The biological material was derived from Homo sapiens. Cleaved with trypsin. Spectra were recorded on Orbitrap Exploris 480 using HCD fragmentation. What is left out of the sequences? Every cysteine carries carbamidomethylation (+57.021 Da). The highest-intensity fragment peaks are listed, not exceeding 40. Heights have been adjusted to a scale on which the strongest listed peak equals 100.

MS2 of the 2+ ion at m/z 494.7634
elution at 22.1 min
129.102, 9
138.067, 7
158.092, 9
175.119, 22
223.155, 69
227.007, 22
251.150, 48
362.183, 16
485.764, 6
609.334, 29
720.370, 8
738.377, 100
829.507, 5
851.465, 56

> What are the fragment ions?
y1-NH3 = 158.09 | y1 = 175.12 | a2 = 223.16 | b2 = 251.15 | b3-H2O = 362.18 | y5 = 609.33 | y6-H2O = 720.37 | y6 = 738.38 | y7 = 851.47

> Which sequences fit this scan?
HLEFSSLR, probability 0.99

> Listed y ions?
y1, y5, y6 and y7.

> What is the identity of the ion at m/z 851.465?
m/z 851.465, ion y7, the last 7 residues (LEFSSLR), charge 1+.

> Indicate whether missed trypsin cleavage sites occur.
None.